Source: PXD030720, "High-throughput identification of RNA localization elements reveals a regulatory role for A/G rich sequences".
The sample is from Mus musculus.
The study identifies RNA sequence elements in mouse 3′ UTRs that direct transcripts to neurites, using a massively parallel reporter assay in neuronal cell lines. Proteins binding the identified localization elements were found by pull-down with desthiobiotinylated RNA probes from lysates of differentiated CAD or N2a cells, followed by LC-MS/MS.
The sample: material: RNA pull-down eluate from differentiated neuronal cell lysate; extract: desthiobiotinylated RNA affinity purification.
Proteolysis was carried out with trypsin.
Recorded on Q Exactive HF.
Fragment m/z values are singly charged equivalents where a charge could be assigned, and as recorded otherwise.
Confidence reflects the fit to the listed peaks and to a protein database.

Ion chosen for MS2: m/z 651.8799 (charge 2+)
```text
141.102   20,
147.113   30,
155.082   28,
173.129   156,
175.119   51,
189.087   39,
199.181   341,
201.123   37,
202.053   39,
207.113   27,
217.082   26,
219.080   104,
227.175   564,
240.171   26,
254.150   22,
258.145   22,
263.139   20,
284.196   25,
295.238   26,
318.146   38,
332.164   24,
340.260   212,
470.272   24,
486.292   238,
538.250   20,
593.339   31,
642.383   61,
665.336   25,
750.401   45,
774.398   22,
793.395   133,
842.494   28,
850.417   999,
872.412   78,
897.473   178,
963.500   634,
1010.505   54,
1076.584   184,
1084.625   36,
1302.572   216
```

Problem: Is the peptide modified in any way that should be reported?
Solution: Modifications to report: none.

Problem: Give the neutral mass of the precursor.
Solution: In daltons, 1301.745, from (m/z − 1.00728) × 2.

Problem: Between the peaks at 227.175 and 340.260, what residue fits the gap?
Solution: The difference is 113.085, which corresponds to leucine or isoleucine (L/I), residue mass 113.084.

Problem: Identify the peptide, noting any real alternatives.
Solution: LLILGGANVNYR
Assignment confidence: 99%

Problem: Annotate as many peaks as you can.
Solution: y1+ (175.119), a2+ (199.181), b2+ (227.175), internal ILG (284.196), b3+ (340.260), y5+ (665.336), y7+ (793.395), y8+ (850.417), y9+ (963.500), y10+ (1076.584)

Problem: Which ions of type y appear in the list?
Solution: y1, y5, y7, y8, y9 and y10.

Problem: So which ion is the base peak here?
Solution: m/z 850.417 is due to y8+, that is, the last 8 residues (GGANVNYR), charge 1+.

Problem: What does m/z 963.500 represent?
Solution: The ion y9+ accounts for m/z 963.500: the last 9 residues (LGGANVNYR), charge 1+.